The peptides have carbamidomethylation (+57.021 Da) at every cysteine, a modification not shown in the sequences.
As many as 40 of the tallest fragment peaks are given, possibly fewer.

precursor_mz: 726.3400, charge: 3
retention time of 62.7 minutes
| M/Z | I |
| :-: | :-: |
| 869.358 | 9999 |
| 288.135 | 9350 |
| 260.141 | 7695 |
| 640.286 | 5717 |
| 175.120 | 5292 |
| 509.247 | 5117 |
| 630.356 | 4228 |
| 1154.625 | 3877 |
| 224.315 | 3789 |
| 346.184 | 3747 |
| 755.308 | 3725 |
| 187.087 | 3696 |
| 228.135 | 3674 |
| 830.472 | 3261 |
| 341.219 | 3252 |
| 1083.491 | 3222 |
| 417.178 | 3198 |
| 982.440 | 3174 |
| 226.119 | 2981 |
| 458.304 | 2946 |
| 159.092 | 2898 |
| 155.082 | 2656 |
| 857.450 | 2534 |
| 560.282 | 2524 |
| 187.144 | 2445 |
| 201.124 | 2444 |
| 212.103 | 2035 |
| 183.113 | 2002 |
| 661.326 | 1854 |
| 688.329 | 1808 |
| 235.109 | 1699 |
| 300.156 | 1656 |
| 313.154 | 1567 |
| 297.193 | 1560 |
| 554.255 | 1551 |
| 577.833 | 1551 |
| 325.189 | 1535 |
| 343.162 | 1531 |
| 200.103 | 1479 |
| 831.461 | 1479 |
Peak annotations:
mz,ion
175.12,y1
346.18,y3
509.25,y4
640.29,y5
755.31,y6
869.36,y7
982.44,y8
1083.49,y9
288.14,b2
417.18,b3
688.33,b6
260.14,a2
183.11,int VT-H2O
201.12,int VT
228.14,int LN
343.16,int LND
159.09,imm(W)
Leading candidate: TWEVTASTFATLNDMYGNR - firm, 99%
Molecular formula: C95H141N25O32S
Calculated mass: 2175.9895 Da
Precursor error: +4.0 ppm
Share of listed intensity explained: 57%
Bond coverage: 11 of 18
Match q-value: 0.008
Organism: Streptomyces peucetius
Residues whose order the peaks leave open: T1-W2, V4-A6, S7-A10, G17-N18

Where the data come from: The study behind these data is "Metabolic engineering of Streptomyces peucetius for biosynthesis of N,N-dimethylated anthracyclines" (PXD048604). The sample under study is from Streptomyces peucetius subsp. caesius. Peptides were produced with trypsin as the protease. Run on Q Exactive HF, fragmented with HCD.